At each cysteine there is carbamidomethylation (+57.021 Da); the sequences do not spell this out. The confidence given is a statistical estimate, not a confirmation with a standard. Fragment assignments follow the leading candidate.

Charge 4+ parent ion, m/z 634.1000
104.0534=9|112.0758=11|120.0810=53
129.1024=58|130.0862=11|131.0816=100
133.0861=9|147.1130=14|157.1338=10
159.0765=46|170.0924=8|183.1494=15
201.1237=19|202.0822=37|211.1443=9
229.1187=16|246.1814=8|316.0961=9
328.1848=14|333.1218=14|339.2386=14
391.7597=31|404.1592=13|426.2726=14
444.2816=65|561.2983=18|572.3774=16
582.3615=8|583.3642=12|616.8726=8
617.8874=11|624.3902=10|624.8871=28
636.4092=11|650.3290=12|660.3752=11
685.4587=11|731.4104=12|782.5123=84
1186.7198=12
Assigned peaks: 147.1130 y1 +K, 246.1814 y2 +V, 444.2816 y4 +PT, 572.3774 y5 +K, 685.4587 y6 +L, 782.5123 y7 +P, 391.7597 y7^2, 1186.7198 y11, 159.0765 b2 +SA, 129.1024 y1-18, 130.0862 y1-17, 426.2726 y4-18, 131.0816 a2, 183.1494 internal IP-28, 201.1237 internal TV, 211.1443 internal IP, 328.1848 internal IVD, 339.2386 internal PLK, 636.4092 internal PLKPTV, 104.0534 imm(M), 120.0810 imm(F)
Putative peptide: SASN[Deamidated]MAIVDVKMVSGFIPLKPTVK
Reliability: very likely, 90%
Other possibilities: none
Mods: deamidation on N4
Formula: C114H193N27O33S2
Calculated mass: 2532.3696 Da
Precursor error: +0.5 ppm
Backbone bonds with an ion: 8 of 23
Protein: Alpha-2-macroglobulin (A2M, P01023)
Protein positions: 1374-1397
Species: Homo sapiens
Observed mass: 2532.371 Da
Residues whose order the peaks leave open: S1-A2, S3-V13, S14-I17, P21-T22

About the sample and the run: The biological material was derived from Homo sapiens. Experimental condition: material: peripheral blood mononuclear cell culture supernatant; treatment: untreated control; extract: secreted proteins; method: Q Exactive shotgun proteomics. Protease for the digest: trypsin. Fragmentation = HCD.